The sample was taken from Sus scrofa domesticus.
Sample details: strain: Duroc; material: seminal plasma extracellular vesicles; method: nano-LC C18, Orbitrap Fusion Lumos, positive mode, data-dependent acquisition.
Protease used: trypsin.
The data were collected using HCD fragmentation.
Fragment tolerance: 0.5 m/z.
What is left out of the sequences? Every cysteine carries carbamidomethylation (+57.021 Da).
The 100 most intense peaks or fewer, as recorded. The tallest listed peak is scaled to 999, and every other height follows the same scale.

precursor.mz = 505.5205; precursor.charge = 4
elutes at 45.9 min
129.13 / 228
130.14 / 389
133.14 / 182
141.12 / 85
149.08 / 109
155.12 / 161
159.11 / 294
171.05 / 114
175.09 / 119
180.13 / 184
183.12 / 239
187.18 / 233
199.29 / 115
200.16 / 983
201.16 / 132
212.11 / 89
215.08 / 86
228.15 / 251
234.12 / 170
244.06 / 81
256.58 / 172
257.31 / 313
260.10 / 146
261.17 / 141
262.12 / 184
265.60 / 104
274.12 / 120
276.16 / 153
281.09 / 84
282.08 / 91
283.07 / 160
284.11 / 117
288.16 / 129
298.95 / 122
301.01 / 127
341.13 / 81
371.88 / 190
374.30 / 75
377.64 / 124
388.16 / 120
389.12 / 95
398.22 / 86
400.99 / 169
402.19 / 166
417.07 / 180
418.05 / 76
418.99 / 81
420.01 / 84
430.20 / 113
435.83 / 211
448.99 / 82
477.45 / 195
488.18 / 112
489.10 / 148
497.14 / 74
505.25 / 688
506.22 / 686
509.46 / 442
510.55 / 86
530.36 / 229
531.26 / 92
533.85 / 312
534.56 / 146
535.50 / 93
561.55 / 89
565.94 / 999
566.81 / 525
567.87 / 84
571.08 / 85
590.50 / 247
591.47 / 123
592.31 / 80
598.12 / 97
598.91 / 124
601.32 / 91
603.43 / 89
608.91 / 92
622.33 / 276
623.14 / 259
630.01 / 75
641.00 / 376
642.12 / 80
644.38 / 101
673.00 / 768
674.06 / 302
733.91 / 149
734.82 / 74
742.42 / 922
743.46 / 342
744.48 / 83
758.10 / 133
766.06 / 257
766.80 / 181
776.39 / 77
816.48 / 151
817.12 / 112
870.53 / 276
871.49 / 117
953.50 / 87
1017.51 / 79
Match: NLCTWTILM(ox)KPDQKVR (0.99)
Modifications: oxidation on M9
Formula: C88H147N25O25S2
Precursor error: +4.3 ppm
Intensity explained: 36%
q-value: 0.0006
Stretches of unproven order: N1-L2, P11-D12, Q13-K14
Ions assigned:
159.11  imm. W
175.09  y1
200.16  a2
228.15  b2
274.12  y2
388.16  b3
489.10  b4
509.46  y8²⁺
530.36  y4
531.26  y4 isotope
565.94  y9²⁺
622.33  y10²⁺
673.00  y11²⁺
742.42  y6
743.46  y6 isotope
766.06  y12²⁺
776.39  b6
816.48  y13²⁺
870.53  y7
871.49  y7 isotope
1017.51  y8